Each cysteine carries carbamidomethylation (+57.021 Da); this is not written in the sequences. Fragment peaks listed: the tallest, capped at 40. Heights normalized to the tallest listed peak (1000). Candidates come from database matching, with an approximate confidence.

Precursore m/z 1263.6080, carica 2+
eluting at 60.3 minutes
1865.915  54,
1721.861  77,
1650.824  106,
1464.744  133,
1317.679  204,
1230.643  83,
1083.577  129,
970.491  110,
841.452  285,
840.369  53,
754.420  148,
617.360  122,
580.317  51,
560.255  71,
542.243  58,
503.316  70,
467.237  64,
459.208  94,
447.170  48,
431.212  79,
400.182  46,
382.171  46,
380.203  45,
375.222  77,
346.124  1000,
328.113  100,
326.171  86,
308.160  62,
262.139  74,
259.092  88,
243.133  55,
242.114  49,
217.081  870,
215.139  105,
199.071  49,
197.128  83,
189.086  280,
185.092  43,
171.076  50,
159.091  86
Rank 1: SEEITTGSAWFSFLESHNKLDK
Estimated confidence: 0.99
PTMs: none; Elemental formula: C113H168N28O38; Intensity explained: 90%; Cleavages seen: 18 of 21; Protein's organism: Homo sapiens; Neutral mass: 2525.201 Da
Interpreted peaks:
* 262.139 = y2
* 375.222 = y3
* 503.316 = y4
* 617.360 = y5
* 754.420 = y6
* 841.452 = y7
* 970.491 = y8
* 1083.577 = y9
* 1230.643 = y10
* 1317.679 = y11
* 1464.744 = y12
* 1650.824 = y13
* 1721.861 = y14
* 1865.915 = y16
* 217.081 = b2
* 346.124 = b3
* 459.208 = b4
* 560.255 = b5
* 199.071 = b2-H2O
* 328.113 = b3-H2O
* 542.243 = b5-H2O
* 189.086 = a2
* 431.212 = a4
* 197.128 = internal IT-H2O
* 215.139 = internal IT
* 243.133 = internal EI
* 259.092 = internal EE
* 380.203 = internal HNK
* 467.237 = internal SHNK
* 159.091 = Imm-W

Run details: The sample derives from Homo sapiens. Experimental condition: clinical group: histologically normal; time: fetal; material: brain; extract: SDS-PAGE gel protein fractionation; method: gel fractionation, LTQ Orbitrap Velos; fraction: 28. Proteins were digested with trypsin. These are HCD spectra.